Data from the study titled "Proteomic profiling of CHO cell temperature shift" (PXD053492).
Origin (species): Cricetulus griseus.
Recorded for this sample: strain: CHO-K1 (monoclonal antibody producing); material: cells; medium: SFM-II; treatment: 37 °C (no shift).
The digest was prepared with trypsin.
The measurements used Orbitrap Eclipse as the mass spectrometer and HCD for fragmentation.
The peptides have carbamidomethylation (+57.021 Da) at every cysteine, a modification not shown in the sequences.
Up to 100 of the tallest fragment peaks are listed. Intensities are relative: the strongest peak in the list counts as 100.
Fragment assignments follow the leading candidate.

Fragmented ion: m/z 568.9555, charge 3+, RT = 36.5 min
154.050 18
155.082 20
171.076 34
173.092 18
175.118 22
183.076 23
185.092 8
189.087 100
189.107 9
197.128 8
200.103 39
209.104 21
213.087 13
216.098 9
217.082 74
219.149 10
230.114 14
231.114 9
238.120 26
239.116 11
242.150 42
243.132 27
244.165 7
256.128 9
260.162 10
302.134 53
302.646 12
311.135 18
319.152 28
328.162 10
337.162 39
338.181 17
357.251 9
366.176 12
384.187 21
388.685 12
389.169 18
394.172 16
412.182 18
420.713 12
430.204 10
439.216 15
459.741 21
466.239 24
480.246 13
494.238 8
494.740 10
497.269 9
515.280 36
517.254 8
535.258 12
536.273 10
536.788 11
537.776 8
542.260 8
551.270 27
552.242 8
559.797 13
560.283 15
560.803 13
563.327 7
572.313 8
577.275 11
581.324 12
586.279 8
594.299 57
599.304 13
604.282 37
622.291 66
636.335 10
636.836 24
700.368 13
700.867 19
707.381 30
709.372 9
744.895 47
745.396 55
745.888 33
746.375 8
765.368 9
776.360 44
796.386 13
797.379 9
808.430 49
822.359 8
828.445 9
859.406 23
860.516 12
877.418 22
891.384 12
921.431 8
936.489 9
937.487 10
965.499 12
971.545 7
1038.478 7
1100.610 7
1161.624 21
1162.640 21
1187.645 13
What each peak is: y3 +PDA at 302.13; y4 +S at 389.17; y6 +PL at 599.30; y8 +TK at 828.45; y9 +H at 965.50; y11 +PV at 1161.62; y11(2+) at 581.32; y13(2+) +QQ at 709.37; y14(2+) +A at 744.90; b2 +SE at 217.08; b8 at 877.42; b8(2+) at 439.22; y11-H2O(2+) at 572.31; y12-H2O(2+) at 636.34; y12-NH3(2+) at 636.84; y13-H2O(2+) at 700.37; y13-NH3(2+) at 700.87; b8-H2O at 859.41; b8-H2O(2+) at 430.20; a2 at 189.09; int. AQQ at 328.16; int. VHT at 338.18; int. PVHTK at 563.33; y14(2+) isotope at 745.40
Best candidate: SEAQQPVHTKPLSPDA [0.99]
Formula: C73H117N21O26 | Monoisotopic mass: 1703.8479 Da | Share of listed intensity explained: 31% | Bonds covered: 8 of 15 | Observed mass: 1703.845 Da | Specificity: one end was not made by the enzyme